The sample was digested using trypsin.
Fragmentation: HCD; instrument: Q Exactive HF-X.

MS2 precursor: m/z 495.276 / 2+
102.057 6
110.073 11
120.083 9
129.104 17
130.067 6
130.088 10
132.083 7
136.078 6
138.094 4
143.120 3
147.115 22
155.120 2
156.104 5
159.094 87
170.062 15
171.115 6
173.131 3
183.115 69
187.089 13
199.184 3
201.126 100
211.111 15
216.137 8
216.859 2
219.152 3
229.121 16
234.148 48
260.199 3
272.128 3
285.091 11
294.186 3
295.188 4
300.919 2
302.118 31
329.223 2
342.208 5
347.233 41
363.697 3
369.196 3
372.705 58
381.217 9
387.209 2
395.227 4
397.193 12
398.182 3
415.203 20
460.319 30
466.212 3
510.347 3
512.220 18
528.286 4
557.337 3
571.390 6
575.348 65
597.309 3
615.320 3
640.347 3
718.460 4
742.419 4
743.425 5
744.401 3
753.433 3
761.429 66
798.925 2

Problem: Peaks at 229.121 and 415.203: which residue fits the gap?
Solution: The residue mass of tryptophan (W) is 186.079, which matches the gap of 186.082.

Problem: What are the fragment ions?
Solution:
m/z 201.126: a2
m/z 159.094: imm W
m/z 761.429: y6
m/z 575.348: y5
m/z 372.705: y6-NH3++
m/z 234.148: y2
m/z 347.233: y3
m/z 302.118: int WD
m/z 460.319: y4
m/z 147.115: y1
m/z 415.203: b3
m/z 512.220: b4-H2O
m/z 129.104: y1-H2O
m/z 229.121: b2
m/z 211.111: b2-H2O
m/z 397.193: b3-H2O
m/z 130.088: y1-NH3
m/z 381.217: y6++
m/z 216.137: y2-H2O
m/z 102.057: a1
m/z 342.208: int DIL
m/z 743.425: y6-H2O
m/z 528.286: int WDIL
m/z 557.337: y5-H2O
m/z 744.401: y6-NH3
m/z 387.209: a3
m/z 329.223: y3-H2O

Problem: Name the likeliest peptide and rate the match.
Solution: EVWDILSK
ID confidence: 99%
Alternative assignments: none
Likely interfering peptide: GDVFPLLTK, charge 2, m/z 495.29; its peaks: b3 272.128, y5 571.390, y6 718.460, b7 742.419